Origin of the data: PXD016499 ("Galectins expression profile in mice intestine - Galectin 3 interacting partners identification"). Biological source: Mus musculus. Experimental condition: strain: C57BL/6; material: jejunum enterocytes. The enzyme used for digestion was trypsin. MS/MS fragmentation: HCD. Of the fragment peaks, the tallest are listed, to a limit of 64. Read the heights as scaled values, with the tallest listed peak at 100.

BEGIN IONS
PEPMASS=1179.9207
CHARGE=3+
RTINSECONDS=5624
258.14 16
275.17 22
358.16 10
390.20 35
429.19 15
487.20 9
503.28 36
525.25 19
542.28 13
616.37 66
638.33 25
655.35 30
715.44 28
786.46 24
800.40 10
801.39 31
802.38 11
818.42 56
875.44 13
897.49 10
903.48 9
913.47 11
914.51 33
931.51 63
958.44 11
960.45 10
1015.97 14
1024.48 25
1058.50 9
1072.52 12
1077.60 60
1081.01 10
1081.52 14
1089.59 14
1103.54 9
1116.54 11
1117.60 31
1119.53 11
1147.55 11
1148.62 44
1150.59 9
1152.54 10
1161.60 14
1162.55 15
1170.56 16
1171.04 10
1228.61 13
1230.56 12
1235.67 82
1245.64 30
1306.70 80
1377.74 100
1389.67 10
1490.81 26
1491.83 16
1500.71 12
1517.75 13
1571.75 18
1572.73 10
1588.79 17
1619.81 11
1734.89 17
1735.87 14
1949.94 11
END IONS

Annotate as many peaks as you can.
275.17 -> y2+ | 390.20 -> y3+ | 503.28 -> y4+ | 616.37 -> y5+ | 715.44 -> y6+ | 786.46 -> y7+ | 1077.60 -> y9+ | 1148.62 -> y10+ | 1235.67 -> y11+ | 1306.70 -> y12+ | 1377.74 -> y13+ | 1490.81 -> y14+ | 1734.89 -> y16+ | 429.19 -> b3+ | 542.28 -> b4+ | 655.35 -> b5+ | 818.42 -> b6+ | 931.51 -> b7+ | 1117.60 -> b8+ | 1245.64 -> b9+ | 1389.67 -> b11+ | 1517.75 -> b12+ | 1588.79 -> b13+ | 1024.48 -> b17++ | 1081.01 -> b18++ | 1116.54 -> b19++ | 258.14 -> y2-NH3+ | 897.49 -> y8-NH3+ | 525.25 -> b4-NH3+ | 638.33 -> b5-NH3+ | 800.40 -> b6-H2O+ | 801.39 -> b6-NH3+ | 1228.61 -> b9-NH3+ | 1500.71 -> b12-NH3+ | 1571.75 -> b13-NH3+ | 1015.97 -> b17-NH3++ | 1072.52 -> b18-NH3++ | 1089.59 -> a8+ | 358.16 -> int. DEI

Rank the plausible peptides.
QHYLLYIWQGSQASQDEIAASAYQAVLLDQK
Match confidence: high, 90%

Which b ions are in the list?
b3, b4, b5, b6, b7, b8, b9, b11, b12, b13, b17, b18 and b19.